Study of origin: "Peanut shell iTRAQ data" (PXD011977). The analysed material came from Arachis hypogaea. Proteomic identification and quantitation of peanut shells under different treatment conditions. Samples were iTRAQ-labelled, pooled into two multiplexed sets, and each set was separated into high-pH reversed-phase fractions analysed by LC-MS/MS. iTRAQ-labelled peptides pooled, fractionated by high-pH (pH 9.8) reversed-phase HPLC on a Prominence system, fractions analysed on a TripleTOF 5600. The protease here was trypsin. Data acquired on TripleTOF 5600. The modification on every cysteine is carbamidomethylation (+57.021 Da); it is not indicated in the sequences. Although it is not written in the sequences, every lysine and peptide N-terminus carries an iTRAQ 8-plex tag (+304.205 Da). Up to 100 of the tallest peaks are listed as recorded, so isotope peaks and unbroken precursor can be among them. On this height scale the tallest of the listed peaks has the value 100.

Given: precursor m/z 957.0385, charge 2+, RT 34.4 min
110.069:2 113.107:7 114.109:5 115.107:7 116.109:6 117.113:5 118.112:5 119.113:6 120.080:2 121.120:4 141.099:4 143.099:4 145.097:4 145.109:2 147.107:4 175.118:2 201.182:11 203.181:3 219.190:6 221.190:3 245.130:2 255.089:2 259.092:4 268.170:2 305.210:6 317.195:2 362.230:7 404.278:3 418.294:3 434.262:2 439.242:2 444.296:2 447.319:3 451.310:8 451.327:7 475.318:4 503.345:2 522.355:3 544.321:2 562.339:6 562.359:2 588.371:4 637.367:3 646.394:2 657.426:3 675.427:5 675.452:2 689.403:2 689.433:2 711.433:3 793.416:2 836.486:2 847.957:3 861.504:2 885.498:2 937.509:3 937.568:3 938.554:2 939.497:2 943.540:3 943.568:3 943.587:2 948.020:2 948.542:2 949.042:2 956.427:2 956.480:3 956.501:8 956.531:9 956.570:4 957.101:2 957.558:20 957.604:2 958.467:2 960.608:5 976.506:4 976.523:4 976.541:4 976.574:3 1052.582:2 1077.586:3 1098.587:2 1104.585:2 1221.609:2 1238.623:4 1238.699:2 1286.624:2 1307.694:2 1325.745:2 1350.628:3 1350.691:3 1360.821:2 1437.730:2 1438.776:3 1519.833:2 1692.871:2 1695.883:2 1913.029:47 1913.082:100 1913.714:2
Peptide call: GLSIWDTFTHK (0.99)
PTMs: only the fixed ones; Calculated monoisotopic mass: 1912.0668 Da; Protein match: Beta-glucosidase (Ahy_B10g105922, A0A444X9J0); Protein positions: 515-525; Precursor neutral mass: 1912.062 Da
Annotated peaks:
| m/z | ion |
|---|---|
| 451.310 | y1 |
| 588.371 | y2 |
| 689.433 | y3 |
| 836.486 | y4 |
| 1052.582 | y6 |
| 1238.623 | y7 |
| 1438.776 | y9 |
| 362.230 | b1 |
| 475.318 | b2 |
| 562.359 | b3 |
| 675.427 | b4 |
| 861.504 | b5 |
| 976.541 | b6 |
| 1077.586 | b7 |
| 1221.609 | y7-NH3 |
| 657.426 | b4-H2O |
| 1307.694 | b9-H2O |
| 447.319 | a2 |
| 948.020 | precursor-H2O++ |
| 948.542 | precursor-NH3++ |
| 110.069 | immonium H |
| 305.210 | cleaved tag |
| 113.107 | reporter |
| 114.109 | reporter |
| 115.107 | reporter |
| 116.109 | reporter |
| 117.113 | reporter |
| 118.112 | reporter |
| 119.113 | reporter |
| 121.120 | reporter |
| 949.042 | precursor-NH3++ isotope |